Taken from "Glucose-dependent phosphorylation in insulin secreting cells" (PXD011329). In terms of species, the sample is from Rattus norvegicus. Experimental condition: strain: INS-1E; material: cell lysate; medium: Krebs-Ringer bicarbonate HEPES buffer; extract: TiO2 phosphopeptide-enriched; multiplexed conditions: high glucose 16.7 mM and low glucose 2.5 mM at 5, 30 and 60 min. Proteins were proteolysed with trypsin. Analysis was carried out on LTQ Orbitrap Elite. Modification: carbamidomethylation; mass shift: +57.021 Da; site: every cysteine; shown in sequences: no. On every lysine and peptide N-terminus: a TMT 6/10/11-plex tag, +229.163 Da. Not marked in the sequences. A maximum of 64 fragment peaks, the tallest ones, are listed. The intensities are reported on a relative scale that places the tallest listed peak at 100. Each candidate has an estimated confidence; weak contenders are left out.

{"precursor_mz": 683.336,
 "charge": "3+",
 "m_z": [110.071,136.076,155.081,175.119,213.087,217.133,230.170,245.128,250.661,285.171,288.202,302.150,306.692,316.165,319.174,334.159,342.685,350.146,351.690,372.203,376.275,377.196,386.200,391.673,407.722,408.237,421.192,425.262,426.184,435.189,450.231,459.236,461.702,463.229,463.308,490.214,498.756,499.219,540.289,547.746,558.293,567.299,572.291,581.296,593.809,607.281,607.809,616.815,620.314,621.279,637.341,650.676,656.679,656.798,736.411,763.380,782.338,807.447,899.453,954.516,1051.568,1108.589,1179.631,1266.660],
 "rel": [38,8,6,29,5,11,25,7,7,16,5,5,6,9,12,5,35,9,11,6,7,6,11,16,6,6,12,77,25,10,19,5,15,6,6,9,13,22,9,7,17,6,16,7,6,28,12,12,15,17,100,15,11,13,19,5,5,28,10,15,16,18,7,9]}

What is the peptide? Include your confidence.
RNS[Phospho]DSAGPFAVPDHLR (prob. 99%)

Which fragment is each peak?
y5	637.34
y3	425.26
immonium H	110.07
b4-H3PO4++	342.69
y1	175.12
y7	807.45
b5-H2O++	426.18
whole tag	230.17
b7++	499.22
y6	736.41
b7-H3PO4++	450.23
y10	1108.59
b9++	621.28
b4++	391.67
y9	1051.57
b3-H3PO4++	285.17
b9-H3PO4++	572.29
parent-H3PO4+++	650.68
b6-H2O++	461.70
y8	954.52
y5-NH3	620.31
b10++	656.80
b8-H3PO4++	498.76
b10-H3PO4++	607.81
y5++	319.17
b5-H3PO4++	386.20
internal PF-CO	217.13
b5++	435.19
b7-H3PO4	899.45
internal PFA	316.17
b7-H2O++	490.21
y4	540.29
y12	1266.66
internal PDH	350.15
b2++	250.66
y11	1179.63
internal PF	245.13
b8++	547.75
y3-NH3	408.24
internal PDHL	463.23
internal GP	155.08
b13-H3PO4++	763.38
internal GPF	302.15
internal PD	213.09
y2	288.20
b3++	334.16
b4	782.34

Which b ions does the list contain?
b2, b3, b4, b5, b7, b8, b9 and b10.

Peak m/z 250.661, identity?
m/z 250.661, ion b2++, the first 2 residues (RN), charge 2+.

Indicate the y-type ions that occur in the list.
y1, y2, y3, y4, y5, y6, y7, y8, y9, y10, y11 and y12.